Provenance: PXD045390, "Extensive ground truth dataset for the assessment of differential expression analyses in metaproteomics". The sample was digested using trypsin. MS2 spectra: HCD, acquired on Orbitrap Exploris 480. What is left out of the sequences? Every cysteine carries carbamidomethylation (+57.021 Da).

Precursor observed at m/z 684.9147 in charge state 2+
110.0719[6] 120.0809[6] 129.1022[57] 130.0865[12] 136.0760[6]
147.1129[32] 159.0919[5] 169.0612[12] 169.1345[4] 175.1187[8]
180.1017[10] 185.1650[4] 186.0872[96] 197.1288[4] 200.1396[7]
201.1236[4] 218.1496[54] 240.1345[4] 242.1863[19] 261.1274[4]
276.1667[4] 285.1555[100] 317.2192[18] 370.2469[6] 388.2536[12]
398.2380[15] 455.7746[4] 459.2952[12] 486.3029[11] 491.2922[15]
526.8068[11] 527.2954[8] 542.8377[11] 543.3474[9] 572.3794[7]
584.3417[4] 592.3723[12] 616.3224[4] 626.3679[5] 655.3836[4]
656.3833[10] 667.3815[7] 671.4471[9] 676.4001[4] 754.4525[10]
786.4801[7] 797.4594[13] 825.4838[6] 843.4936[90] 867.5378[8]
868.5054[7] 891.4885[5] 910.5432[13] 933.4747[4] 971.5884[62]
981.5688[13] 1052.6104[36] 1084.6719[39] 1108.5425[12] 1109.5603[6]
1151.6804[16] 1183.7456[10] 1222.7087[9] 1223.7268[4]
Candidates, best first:
- GQVLKGDVIAAVAK (0.99)
PTMs: none
Molecular formula: C61H109N17O18
Backbone bonds with an ion: 12 of 13
Measured neutral mass: 1367.815 Da
Interpreted peaks: 129.1022: y1-H2O, 130.0865: y1-NH3, 147.1129: y1, 169.0612: b2-NH3, 186.0872: b2, 200.1396: y2-H2O, 201.1236: y2-NH3, 218.1496: y2, 242.1863: LK internal, 285.1555: b3, 317.2192: y3, 370.2469: y4-H2O, 388.2536: y4, 398.2380: b4, 455.7746: b9(2+), 459.2952: y5, 486.3029: y10(2+), 491.2922: b10(2+), 526.8068: b11(2+), 542.8377: y11(2+), 572.3794: y6, 592.3723: y12(2+), 671.4471: y7, 676.4001: prec-NH3(2+), 786.4801: y8, 797.4594: b8, 825.4838: y9-H2O, 843.4936: y9, 910.5432: b9, 971.5884: y10, 981.5688: b10, 1052.6104: b11, 1084.6719: y11, 1151.6804: b12, 1183.7456: y12, 1222.7087: b13